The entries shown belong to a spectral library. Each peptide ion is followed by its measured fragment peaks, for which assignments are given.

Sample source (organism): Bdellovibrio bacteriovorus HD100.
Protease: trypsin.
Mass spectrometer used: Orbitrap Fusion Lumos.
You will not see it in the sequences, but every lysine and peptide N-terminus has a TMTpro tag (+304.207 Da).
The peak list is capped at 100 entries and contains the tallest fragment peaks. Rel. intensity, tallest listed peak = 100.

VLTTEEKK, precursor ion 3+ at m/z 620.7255
- 850.516	100
- 852.020	71
- 850.016	65
- 1539.888	36
- 451.319	35 [y1]
- 1549.923	34
- 1545.906	33
- 404.282	32 [b1]
- 1537.892	29
- 230.170	22
- 305.214	21 [cleaved tag]
- 728.948	17 [y7++]
- 626.363	16
- 1085.651	16
- 376.287	15 [a1]
- 517.365	15 [b2]
- 562.333	14
- 1551.918	13
- 233.179	12
- 226.828	12
- 682.906	11
- 672.404	11 [y6++]
- 611.865	11
- 816.003	10
- 1079.664	8
- 618.416	8 [b3]
- 506.836	8 [y3++]
- 778.483	8
- 1078.699	8
- 548.374	7
- 1081.617	7
- 388.287	7
- 1296.751	7
- 848.506	7 [b5]
- 977.545	7 [b6]
- 1466.856	6
- 1299.757	6
- 232.177	6
- 1084.688	6
- 522.357	6
- 1183.672	5
- 442.314	5 [y2++]
- 719.462	5 [b4]
- 1475.884	5
- 1242.757	5 [y5]
- 1343.803	5 [y6]
- 518.325	4
- 705.427	4 [b7++]
- 1301.770	4
- 1395.823	4
- 376.252	4
- 571.354	4 [y4++]
- 1566.893	4
- 1295.755	4
- 1456.885	4 [y7]
- 1182.669	4
- 226.812	4
- 764.934	4
- 1083.705	4
- 570.848	4
- 724.414	4
- 1473.879	4
- 1186.676	4
- 1061.583	3
- 475.318	3
- 723.487	3
- 1082.595	3
- 450.318	3
- 369.262	3
- 565.406	3
- 504.310	3
- 714.438	3
- 469.302	3
- 1249.704	3
- 949.550	3 [a6]
- 766.444	3
- 1248.723	2
- 278.112	2
- 1495.876	2
- 1141.718	2
- 1398.846	2
- 304.231	2
- 323.227	2
- 1254.748	2
- 1609.539	2
- 1189.702	2
- 1394.816	2
- 1188.695	2
- 931.980	2
- 315.129	2
- 398.301	2
- 984.574	2
- 477.060	2
- 213.049	1
- 220.607	1
Probability correct: 99%

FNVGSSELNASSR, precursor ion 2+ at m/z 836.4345
- 1511.724	100
- 1510.723	50
- 1514.733	42
- 1007.473	20 [y10]
- 226.827	15
- 1220.584	15 [y12]
- 452.283	13 [b1]
- 566.326	12 [b2]
- 1493.706	12
- 647.345	10 [y6]
- 827.922	9 [prec-NH3++]
- 665.394	9 [b3]
- 1106.543	8 [y11]
- 827.425	8 [prec-H2O++]
- 1025.525	7 [b7]
- 1540.722	6
- 305.213	6 [cleaved tag]
- 1439.679	6
- 637.399	6 [a3]
- 1367.651	5
- 424.287	5 [a1]
- 635.402	5
- 233.180	4
- 809.441	4 [b5]
- 1497.704	4
- 226.811	4
- 175.118	3 [y1]
- 1496.707	3
- 1539.719	3
- 722.412	3 [b4]
- 863.421	3 [y8]
- 1203.559	3 [y12-NH3]
- 230.170	3
- 517.234	3 [y5-NH3]
- 451.317	3
- 1517.729	3
- 1492.711	3
- 1037.550	3
- 776.387	3 [y7]
- 1542.729	2
- 534.263	2 [y5]
- 950.453	2 [y9]
- 420.217	2 [y4]
- 896.473	2 [b6]
- 662.346	2
- 1481.711	2
- 1186.531	2
- 538.329	2 [a2]
- 1252.650	2 [b9]
- 1509.730	2
- 403.194	2 [y4-NH3]
- 1442.693	2
- 821.430	2
- 1475.704	2
- 1323.691	2 [b10]
- 745.445	2
- 1036.554	2
- 1138.598	2 [b8]
- 1113.045	1
- 1204.536	1
- 376.251	1
- 808.438	1
- 990.445	1 [y10-NH3]
- 477.103	1
- 513.261	1
- 987.907	1
- 254.669	1
- 628.516	1
- 349.182	1 [y3]
- 300.059	1
- 678.594	1
- 545.040	1
- 504.939	1
- 315.757	1
- 214.390	1
Probability correct: 99%

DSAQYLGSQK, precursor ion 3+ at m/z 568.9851
- 706.367	100 [b4]
- 723.430	43 [y4]
- 136.075	40 [imm Y]
- 451.319	37 [y1]
- 869.430	34 [b5]
- 578.309	31 [b3]
- 507.272	15 [b2]
- 579.376	12 [y2]
- 666.409	12 [y3]
- 678.372	10 [a4]
- 841.436	10 [a5]
- 562.351	8 [y2-NH3]
- 595.335	7
- 705.428	7
- 289.658	7
- 420.241	7 [b1]
- 489.262	5 [b2-H2O]
- 836.515	5 [y5]
- 281.678	5 [y2-NH3++]
- 249.159	5
- 281.188	5
- 489.184	5
- 353.688	4
- 305.214	4 [cleaved tag]
- 435.219	4
- 226.829	4
- 280.653	4
- 550.314	4 [a3]
- 353.213	4 [y4-H2O++]
- 230.169	4
- 388.287	3
- 705.361	3
- 226.813	3
- 982.512	3 [b6]
- 298.171	2
- 852.406	2 [b5-NH3]
- 290.191	2 [y2++]
- 825.441	2
- 560.297	2 [b3-H2O]
- 868.429	2
- 450.316	2
- 344.701	2
- 316.189	2
- 577.306	2
- 722.426	2
- 412.708	1
- 999.574	1 [y6]
- 818.503	1 [y5-H2O]
- 1039.537	1 [b7]
- 334.175	1 [internal YLG]
- 301.676	1
- 648.398	1 [y3-H2O]
- 333.708	1 [y3++]
- 851.412	1 [b5-H2O]
Probability correct: 99%

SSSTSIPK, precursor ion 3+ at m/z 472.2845
- 548.373	100 [y2]
- 736.379	47 [b5-H2O]
- 451.320	47 [y1]
- 274.690	42 [y2++]
- 754.390	40 [b5]
- 226.822	25
- 566.309	18 [b3]
- 667.358	17 [b4]
- 479.278	16 [b2]
- 649.348	15 [b4-H2O]
- 726.395	10 [a5]
- 359.688	9
- 368.694	9
- 316.172	9
- 305.213	8 [cleaved tag]
- 548.304	8 [b3-H2O]
- 392.246	8 [b1]
- 558.810	8
- 461.269	7 [b2-H2O]
- 718.370	6
- 547.370	6
- 388.287	6
- 230.170	4
- 450.318	4
- 839.484	3 [a6]
- 321.209	3
- 501.787	3
- 710.362	3
- 367.742	3
- 745.500	3
- 274.653	3
- 692.350	3
- 538.314	3 [a3]
- 403.733	2
- 753.383	2
- 623.331	2
- 639.360	2 [a4]
- 849.470	2 [b6-H2O]
- 298.158	2
- 715.390	2
- 867.480	2 [b6]
- 618.335	2
- 442.275	2
- 1456.840	2
- 440.254	2
- 412.992	2
- 1089.869	2
- 1213.425	2
Probability correct: 99%